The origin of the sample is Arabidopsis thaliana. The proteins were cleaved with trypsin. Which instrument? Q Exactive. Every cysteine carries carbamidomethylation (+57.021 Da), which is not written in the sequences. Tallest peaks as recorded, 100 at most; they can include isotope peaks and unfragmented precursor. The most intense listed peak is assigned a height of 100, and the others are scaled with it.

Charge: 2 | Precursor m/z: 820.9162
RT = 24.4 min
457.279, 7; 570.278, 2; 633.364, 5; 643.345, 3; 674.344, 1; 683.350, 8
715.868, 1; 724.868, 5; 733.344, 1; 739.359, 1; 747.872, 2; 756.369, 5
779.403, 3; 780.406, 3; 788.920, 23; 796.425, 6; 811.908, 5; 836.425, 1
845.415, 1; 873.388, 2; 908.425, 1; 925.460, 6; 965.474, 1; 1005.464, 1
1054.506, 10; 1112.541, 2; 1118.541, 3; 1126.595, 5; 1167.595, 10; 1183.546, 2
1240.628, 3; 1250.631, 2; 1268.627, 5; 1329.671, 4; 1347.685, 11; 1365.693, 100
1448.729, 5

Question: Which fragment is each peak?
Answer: 633.364 y6; 796.425 y7 +Y; 925.460 y8 +E; 1054.506 y9 +E; 1167.595 y10 +L; 1268.627 y11 +T; 1365.693 y12 +P; 683.350 y12(2+); 845.415 b7; 747.872 b13(2+); 457.279 y4-H2O; 779.403 y7-NH3; 908.425 y8-NH3; 1250.631 y11-H2O; 1347.685 y12-H2O; 674.344 y12-H2O(2+); 1448.729 y13-CH4SO; 1329.671 b12-CH4SO; 739.359 b13-NH3(2+); 788.920 precursor-CH4SO(2+); 811.908 precursor-H2O(2+); 570.278 int PTLEE; 733.344 int PTLEEY

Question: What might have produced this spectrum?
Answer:
* KM[Oxidation]PTLEEYGTNLTK (0.99)